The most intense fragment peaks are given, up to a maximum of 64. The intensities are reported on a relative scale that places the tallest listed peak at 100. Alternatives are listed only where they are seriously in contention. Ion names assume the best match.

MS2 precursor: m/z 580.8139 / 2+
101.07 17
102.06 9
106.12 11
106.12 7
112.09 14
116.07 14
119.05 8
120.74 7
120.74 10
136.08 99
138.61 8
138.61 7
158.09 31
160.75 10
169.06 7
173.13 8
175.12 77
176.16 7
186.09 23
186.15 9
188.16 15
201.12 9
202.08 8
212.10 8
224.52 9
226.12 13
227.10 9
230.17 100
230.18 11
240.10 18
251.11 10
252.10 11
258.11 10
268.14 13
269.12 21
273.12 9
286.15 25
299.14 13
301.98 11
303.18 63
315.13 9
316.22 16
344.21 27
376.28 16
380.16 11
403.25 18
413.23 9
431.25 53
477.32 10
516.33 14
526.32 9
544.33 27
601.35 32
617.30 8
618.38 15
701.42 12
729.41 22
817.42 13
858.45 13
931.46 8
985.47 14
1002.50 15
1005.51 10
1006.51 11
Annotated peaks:
175.12	y_1 +R
303.18	y_2 +Q
617.30	y_5 +GQE
817.42	y_7 +SL
344.21	b_1 +(tmt)-N
431.25	b_2 +S
544.33	b_3 +L
601.35	b_4 +G
729.41	b_5 +Q
858.45	b_6 +E
158.09	y_1-NH3
286.15	y_2-NH3
413.23	b_2-H2O
526.32	b_3-H2O
316.22	a_1
403.25	a_2
516.33	a_3
701.42	a_5
315.13	GQE internal
101.07	Imm-Q
102.06	Imm-E
112.09	Imm-R-NH3
230.17	whole tag
Candidate sequences:
#1 (tmt)-NSLGQEQR: 0.99
PTMs: a TMT 6/10/11-plex tag on the N-terminus | Elemental formula: C44[13C]4H82N15[15N]O17 | Precursor mass error: -1.4 ppm | Matched intensity: 53% | Bond coverage: 7 of 7 | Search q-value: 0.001 | Neutral mass: 1159.613 Da | Stretches of unproven order: none

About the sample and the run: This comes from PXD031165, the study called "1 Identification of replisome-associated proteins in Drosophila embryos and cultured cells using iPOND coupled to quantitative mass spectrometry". The sample under study is from Drosophila melanogaster. Experimental condition: material: whole embryos; time: 3-5 h after egg laying (post-MZT); extract: iPOND streptavidin pull-down of EdU-labelled nascent chromatin; multiplexed conditions: EdU pulse and thymidine chase replicates. Digestion: trypsin. Fragmentation used: HCD.